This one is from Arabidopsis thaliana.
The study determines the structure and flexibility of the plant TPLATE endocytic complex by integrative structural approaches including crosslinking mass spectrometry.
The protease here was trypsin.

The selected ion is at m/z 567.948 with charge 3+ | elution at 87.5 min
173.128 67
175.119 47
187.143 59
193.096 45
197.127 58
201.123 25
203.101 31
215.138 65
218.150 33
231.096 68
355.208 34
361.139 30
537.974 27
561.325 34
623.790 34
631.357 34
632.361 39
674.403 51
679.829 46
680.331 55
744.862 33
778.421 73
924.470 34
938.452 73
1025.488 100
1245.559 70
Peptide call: ITELGYSC[Carbamidomethyl]FYIHAK
Estimated confidence: 0.99
Mods: carbamidomethylation on C8
Elemental formula: C79H116N18O22S
Calculated monoisotopic mass: 1700.8232 Da
Explained intensity: 65%
Bonds covered: 9 of 13
Precursor neutral mass: 1700.822 Da
Explained peaks:
1025.488 y8
778.421 y6
938.452 y7
1245.559 y10
231.096 int. TE
215.138 b2
187.143 a2
197.127 b2-H2O
680.331 y11++ isotope
679.829 y11++
355.208 y3
631.357 y5
218.150 y2
203.101 int. TE-CO
201.123 y2-NH3